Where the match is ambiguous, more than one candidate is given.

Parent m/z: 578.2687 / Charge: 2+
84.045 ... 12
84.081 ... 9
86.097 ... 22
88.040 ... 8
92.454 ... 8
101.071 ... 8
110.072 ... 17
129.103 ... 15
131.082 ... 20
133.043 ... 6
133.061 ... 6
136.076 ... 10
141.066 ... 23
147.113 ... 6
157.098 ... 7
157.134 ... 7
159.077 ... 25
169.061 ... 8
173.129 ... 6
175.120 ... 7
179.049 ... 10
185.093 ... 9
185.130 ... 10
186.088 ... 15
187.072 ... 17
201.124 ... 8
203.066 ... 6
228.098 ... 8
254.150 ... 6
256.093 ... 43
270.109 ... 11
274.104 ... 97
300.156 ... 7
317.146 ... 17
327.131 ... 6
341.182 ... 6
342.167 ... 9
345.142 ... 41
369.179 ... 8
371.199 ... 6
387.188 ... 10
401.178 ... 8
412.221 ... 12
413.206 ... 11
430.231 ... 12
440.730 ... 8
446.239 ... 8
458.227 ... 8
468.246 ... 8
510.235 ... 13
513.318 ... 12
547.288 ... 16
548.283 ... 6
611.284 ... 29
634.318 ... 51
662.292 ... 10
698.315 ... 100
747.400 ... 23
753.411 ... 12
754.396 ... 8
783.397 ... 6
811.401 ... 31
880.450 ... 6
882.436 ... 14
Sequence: ASDALSTSM[+15.9949]TR
Estimated probability: 0.99
Modifications: oxidation on M9; Chemical formula: C44H78N14O20S; Precursor error: -0.8 ppm; Intensity explained: 69%
Annotation: imm(L/I) (86.097), imm(D) (88.040), a2 (131.082), b2-H2O (141.066), AL-CO internal (157.134), b2 (159.077), LS-CO internal (173.129), y1 (175.120), AL internal (185.130), DA internal (187.072), LS internal (201.124), SD internal (203.066), b3-H2O (256.093), b3 (274.104), DAL internal (300.156), a4 (317.146), b4-H2O (327.131), b4 (345.142), SDAL internal (387.188), a5 (430.231), y4-CH4SO (446.239), b5 (458.227), y4 (510.235), y5-CH4SO (547.288), y5 (611.284), y6-CH4SO (634.318), y6 (698.315), y7-CH4SO (747.400), y7 (811.401), y8 (882.436)

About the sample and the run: The study sought Arabidopsis apoplastic proteases that cleave bacterial flagellin at the C-terminus of the flg22 epitope. Proteins secreted into submerged culture medium were separated by native two-dimensional electrophoresis, active gel pieces were found with a fluorescence-quenching substrate and identified by in-gel digestion proteomics. Flagellin digests made with medium from wild-type and subtilase mutant plants were compared, and the leaf apoplast proteome was compared with the submerged culture medium proteome. Sample details: organism: Arabidopsis thaliana; strain: Columbia; material: submerged culture medium; genotype: wild type; medium: B5 liquid medium with 1% sucrose; extract: Lys-C/trypsin digest. Enzyme used for proteolysis: trypsin. For these measurements the instrument was Q Exactive and fragmentation was done by HCD.